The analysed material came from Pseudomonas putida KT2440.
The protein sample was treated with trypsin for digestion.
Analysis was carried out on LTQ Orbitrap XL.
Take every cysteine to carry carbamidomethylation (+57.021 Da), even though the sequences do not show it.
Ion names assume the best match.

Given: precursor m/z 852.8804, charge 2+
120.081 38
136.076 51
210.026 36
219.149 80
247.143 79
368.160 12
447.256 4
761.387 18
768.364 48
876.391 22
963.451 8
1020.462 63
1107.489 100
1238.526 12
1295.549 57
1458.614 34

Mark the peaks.
- y4, 447.256
- y10, 1020.462
- y11 +S, 1107.489
- y12 +M, 1238.526
- y13 +G, 1295.549
- y14 +Y, 1458.614
- b2 +VF, 247.143
- a2, 219.149
- int. FYG, 368.160
- imm(F), 120.081
- imm(Y), 136.076

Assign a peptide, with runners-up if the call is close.
#1 VFYGMSGSDANETQAK - 99%